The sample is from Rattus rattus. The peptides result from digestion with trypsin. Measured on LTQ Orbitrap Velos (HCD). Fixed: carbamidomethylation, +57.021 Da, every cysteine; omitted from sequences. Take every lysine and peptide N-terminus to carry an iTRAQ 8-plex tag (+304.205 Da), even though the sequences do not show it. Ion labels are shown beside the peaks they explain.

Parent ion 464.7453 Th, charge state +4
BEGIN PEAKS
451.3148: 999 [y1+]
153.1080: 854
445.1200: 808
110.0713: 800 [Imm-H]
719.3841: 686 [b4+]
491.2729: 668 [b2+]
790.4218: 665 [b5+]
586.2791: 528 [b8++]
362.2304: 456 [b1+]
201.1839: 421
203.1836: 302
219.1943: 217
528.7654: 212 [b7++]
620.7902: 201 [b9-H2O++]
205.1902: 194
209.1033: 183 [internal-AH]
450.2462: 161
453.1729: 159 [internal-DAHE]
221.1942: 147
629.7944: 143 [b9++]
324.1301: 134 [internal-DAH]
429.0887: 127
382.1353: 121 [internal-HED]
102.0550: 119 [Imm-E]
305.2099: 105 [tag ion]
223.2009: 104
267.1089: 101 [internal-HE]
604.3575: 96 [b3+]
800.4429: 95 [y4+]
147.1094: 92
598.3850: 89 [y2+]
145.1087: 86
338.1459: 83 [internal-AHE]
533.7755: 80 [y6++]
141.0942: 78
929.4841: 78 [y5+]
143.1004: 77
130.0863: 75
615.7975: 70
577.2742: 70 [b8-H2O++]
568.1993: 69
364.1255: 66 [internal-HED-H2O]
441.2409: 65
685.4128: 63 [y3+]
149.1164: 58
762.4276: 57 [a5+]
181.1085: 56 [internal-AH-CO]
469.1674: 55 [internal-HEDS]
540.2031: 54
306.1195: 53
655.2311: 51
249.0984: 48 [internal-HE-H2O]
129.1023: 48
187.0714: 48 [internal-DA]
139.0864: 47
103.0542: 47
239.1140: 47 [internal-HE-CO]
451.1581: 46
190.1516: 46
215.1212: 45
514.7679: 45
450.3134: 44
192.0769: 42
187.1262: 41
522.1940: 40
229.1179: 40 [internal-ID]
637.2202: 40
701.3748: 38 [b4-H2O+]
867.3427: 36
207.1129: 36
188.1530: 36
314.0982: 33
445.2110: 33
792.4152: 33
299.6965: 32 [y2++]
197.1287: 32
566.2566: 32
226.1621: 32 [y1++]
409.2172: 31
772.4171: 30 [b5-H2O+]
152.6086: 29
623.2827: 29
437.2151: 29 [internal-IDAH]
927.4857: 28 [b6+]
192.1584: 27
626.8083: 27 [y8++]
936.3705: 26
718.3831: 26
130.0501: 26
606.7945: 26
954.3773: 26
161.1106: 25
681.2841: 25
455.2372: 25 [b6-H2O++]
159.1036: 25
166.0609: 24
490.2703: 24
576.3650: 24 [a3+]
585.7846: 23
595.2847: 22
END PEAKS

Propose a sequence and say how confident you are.
GEIDAHEDSFK
Confidence: 0.99

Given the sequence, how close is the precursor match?
The calculated value is m/z 464.7466, and the resulting error is -2.8 ppm.

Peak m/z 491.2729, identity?
What appears at m/z 491.2729 is b2+, namely the first 2 residues (GE), charge 1+.